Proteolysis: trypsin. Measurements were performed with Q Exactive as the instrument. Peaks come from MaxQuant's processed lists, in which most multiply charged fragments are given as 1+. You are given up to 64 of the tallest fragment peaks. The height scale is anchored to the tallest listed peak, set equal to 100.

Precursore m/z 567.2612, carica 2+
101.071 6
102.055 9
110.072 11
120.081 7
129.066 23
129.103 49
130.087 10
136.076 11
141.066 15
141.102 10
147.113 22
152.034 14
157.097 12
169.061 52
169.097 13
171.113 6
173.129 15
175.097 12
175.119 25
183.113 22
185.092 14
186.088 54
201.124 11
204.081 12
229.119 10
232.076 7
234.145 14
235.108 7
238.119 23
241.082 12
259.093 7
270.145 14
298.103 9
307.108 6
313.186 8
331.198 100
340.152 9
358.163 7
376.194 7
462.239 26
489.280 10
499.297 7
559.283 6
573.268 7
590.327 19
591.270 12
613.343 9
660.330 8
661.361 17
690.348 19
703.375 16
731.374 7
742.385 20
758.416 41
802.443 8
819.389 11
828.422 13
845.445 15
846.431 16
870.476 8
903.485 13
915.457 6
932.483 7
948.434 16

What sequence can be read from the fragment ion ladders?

Precursor m/z 567.2612 at 2+ works out to 1132.508 Da neutral mass.

Reading the y ions from the C-terminus, with water plus a proton (19.018) as the start:
y1 147.113: +128.095 = K
y2 234.145: +87.032 = S
y3 331.198: +97.053 = P
y4 462.239: +131.041 = M
y6 690.348: +228.109 = a gap that may be D + L/I, or E + V, or M + P (this step gives no order)
y7 819.389: +129.041 = E
y8 948.434: +129.045 = E
The gap from the last y ion to the whole peptide (MH+) is 185.08, which corresponds to a gap that may be A + N, or G + Q (this step gives no order)

That gives [185.08 Da]EE[228.109 Da]MPSK; these steps do not settle the rest.

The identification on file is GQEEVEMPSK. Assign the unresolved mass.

- GQ: calculated 185.080, observed 185.08
- VE: calculated 228.111, observed 228.109
Calculated mass 1132.507 Da; observed 1132.508 Da.

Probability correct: 99%
Matched peaks:
y1	147.113
y2	234.145
y3	331.198
y4	462.239
y6	690.348
y7	819.389
y8	948.434
b2	186.088
y1-H2O	129.103
y1-NH3	130.087
y3-H2O	313.186
y5-H2O	573.268
b2-NH3	169.061
b3-NH3	298.103
int EEV-H2O	340.152
int EEV	358.163
Q immonium	101.071
E immonium	102.055